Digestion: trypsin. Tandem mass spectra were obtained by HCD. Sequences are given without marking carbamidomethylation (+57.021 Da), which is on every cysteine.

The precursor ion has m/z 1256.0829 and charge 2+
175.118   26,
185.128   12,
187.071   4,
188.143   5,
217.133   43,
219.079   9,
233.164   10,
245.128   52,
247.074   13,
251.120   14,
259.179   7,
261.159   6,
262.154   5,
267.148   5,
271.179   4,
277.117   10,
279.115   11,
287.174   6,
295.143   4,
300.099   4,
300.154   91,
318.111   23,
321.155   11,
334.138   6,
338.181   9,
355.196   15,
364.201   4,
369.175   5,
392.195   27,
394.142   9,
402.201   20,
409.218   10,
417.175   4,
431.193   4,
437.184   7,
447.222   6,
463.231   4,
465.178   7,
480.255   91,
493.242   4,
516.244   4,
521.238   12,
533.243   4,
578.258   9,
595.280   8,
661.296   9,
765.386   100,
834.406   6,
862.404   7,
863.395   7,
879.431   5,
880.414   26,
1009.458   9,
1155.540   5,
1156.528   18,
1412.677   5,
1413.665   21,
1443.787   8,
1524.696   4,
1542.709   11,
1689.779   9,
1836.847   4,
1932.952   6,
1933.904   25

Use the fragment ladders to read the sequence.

The 2+ precursor at m/z 1256.0829 corresponds to a neutral mass of 2510.151 Da.

y ladder as read from the C-terminus, with water plus a proton (19.018) as the base:
y1 175.118: +156.100 = R
y2 338.181: +163.063 = Y
y3 409.218: +71.037 = A
y4 480.255: +71.037 = A
y5 595.280: +115.025 = D
y7 765.386: +170.106 = a gap that fits A + V, or G + L/I (order open)
y8 880.414: +115.028 = a gap consistent with D
y9 1009.458: +129.044 = E
y10 1156.528: +147.070 = F
y(n) 1413.665: +257.137 = a gap that fits E + K, or R + T (order open)
y(n) 1542.709: +129.044 = E
y(n) 1689.779: +147.070 = F
y(n) 1836.847: +147.068 = F
y(n) 1933.904: +97.057 = P
Beyond the last y ion, up to the whole peptide (MH+): 577.25 = an unresolved gap

b series, N-terminal end first, starting from the mass of a proton (1.007):
b2 185.128: +184.121 = a gap that fits A + L/I (order open)
b3 300.154: +115.026 = D
b4 431.193: +131.039 = M
b5 578.258: +147.065 = F

Partial sequence: (184.121 Da)DMFPFFE(257.137 Da)FE(115.028 Da)(170.106 Da)DAAYR.

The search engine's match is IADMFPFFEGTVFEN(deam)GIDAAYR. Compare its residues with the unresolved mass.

184.121 = IA (calculated 184.121)
257.137 = GTV (calculated 257.138)
115.028 = N(deam) (calculated 115.027)
170.106 = GI (calculated 170.106)
Its calculated mass is 2510.146 Da, and the precursor gives 2510.151.

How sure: 0.99
Marked peaks: 765.386 y7+ | 480.255 y4+ | 300.154 b3+ | 245.128 int FP | 217.133 int FP-CO | 392.195 y3-NH3+ | 175.118 y1+ | 880.414 y8+ | 1933.904 y17+ | 318.111 int ADM | 1413.665 y13+ | 1156.528 y10+ | 251.120 int MF-CO | 247.074 int DM | 185.128 b2+ | 521.238 int PFFE | 1542.709 y14+ | 279.115 int MF | 321.155 y2-NH3+ | 277.117 int FE | 409.218 y3+ | 219.079 int DM-CO | 338.181 y2+ | 1009.458 y9+ | 1689.779 y15+ | 394.142 int DMF | 578.258 b5+ | 595.280 y5+ | 862.404 y8-H2O+ | 465.178 int ADMF | 863.395 y8-NH3+ | 334.138 int FEG | 267.148 int FF-CO | 1836.847 y16+ | 187.071 int AD | 463.231 y4-NH3+ | 1524.696 y14-H2O+ | 295.143 int FF | 431.193 b4+